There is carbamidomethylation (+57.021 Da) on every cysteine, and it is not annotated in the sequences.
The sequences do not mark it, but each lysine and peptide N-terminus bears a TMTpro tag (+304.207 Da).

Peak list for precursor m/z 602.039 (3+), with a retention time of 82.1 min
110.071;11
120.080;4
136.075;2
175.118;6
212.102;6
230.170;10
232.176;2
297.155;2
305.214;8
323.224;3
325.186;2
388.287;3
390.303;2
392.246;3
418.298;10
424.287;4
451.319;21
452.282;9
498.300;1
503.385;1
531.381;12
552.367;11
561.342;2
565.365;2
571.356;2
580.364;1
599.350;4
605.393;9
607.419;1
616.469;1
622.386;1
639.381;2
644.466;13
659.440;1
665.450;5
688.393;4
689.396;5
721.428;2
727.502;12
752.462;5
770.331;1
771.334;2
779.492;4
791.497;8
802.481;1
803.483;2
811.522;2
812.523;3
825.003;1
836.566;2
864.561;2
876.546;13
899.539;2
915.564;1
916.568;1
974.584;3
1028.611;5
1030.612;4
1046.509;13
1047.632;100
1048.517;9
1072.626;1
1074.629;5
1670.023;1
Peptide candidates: {"LLLM[Oxidation]HPNLTK": "firm"}
PTMs: oxidation on M4 | Explained intensity: 35% | Bond coverage: 9 of 9 | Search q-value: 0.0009 | Protein: Transmembrane protein 214 (Tmem214, Q8BM55) | Location: 301-310 | Observed mass: 1803.095 Da | Order not shown by the fragments: none
Peak assignments: 110.07 immonium H, 305.21 cleaved tag, 325.19 internal PNL, 390.30 a(1), 418.30 b(1), 451.32 y(1), 498.30 y(6)-H2O 2+, 503.39 a(2), 531.38 b(2), 552.37 y(2), 616.47 a(3), 644.47 b(3), 665.45 y(3), 727.50 b(4)-CH4SO, 779.49 y(4), 791.50 b(4), 864.56 b(5)-CH4SO, 876.55 y(5)

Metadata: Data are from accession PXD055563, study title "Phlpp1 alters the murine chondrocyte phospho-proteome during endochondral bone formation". Taxon: Mus musculus. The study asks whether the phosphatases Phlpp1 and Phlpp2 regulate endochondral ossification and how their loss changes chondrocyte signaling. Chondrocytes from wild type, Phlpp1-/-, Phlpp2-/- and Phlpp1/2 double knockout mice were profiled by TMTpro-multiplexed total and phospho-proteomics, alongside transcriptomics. Conditions of this sample: material: chondrocytes; extract: total protein (unenriched); fraction: 12. Digestion was done with trypsin. Data acquired on Orbitrap Fusion Lumos.